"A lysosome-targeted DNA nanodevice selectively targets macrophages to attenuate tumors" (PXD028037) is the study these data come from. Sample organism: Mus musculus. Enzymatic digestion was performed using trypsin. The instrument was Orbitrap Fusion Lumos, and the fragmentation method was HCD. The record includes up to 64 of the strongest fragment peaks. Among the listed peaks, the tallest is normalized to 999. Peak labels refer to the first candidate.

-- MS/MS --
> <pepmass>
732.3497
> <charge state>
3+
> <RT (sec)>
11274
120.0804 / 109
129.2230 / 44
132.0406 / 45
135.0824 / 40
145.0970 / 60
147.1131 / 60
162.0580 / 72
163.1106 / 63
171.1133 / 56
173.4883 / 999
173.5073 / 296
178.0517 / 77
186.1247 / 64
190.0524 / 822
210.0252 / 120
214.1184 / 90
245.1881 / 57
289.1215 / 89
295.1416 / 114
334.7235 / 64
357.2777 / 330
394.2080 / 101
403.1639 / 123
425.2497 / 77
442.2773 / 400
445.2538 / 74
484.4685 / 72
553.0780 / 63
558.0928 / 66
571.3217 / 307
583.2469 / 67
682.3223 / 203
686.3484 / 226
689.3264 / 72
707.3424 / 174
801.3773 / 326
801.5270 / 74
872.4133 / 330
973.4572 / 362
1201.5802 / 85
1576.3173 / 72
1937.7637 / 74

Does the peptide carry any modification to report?
Yes, the peptide bears acetylation on the N-terminus and oxidation on M1.

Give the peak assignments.
120.0804 imm. F, 162.0580 a1, 171.1133 int(LG), 186.1247 int(VN-CO), 190.0524 b1, 214.1184 int(VN), 289.1215 b2, 403.1639 b3, 425.2497 y4-NH3, 442.2773 y4, 571.3217 y5, 583.2469 b5-H2O, 682.3223 b6-H2O, 686.3484 y6, 707.3424 int(PTVFFD), 801.3773 y7, 872.4133 y8, 973.4572 y9, 1201.5802 y11

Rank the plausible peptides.
(+42.01)-M(+15.99)VNPTVFFDITADDEPLGR
P(correct): 99%

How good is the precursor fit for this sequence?
The theoretical m/z is 732.3490, which gives an error of +0.9 ppm.